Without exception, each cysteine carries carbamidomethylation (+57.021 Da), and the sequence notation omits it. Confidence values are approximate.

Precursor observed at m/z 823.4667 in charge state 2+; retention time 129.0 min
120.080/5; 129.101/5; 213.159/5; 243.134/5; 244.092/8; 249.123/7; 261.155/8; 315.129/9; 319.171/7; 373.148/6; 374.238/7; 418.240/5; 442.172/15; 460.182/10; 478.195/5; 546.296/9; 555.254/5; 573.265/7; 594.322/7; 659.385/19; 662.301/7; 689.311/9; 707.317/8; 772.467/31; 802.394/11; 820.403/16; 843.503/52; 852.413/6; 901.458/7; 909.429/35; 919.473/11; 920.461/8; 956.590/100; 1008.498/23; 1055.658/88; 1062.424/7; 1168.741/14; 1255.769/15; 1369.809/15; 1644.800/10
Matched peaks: 120.080 [imm F], 213.159 [internal LV], 249.123 [a2], 319.171 [y3], 373.148 [b3-H2O], 418.240 [y4], 460.182 [b4-H2O], 478.195 [b4], 546.296 [y5], 573.265 [b5-H2O], 659.385 [y6], 772.467 [y7], 843.503 [y8], 956.590 [y9], 1055.658 [y10], 1168.741 [y11], 1255.769 [y12], 1369.809 [y13]
Peptide matches:
1. EFNSLVLAILQVSGR, high, 99%
Mods: none; Precursor mass error: -0.6 ppm; Share of listed intensity explained: 64%; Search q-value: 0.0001

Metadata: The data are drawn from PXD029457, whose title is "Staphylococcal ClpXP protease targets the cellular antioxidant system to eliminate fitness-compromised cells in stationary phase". Derived from Staphylococcus aureus. Peptides were produced with trypsin as the protease. The instrument was Orbitrap Fusion Lumos.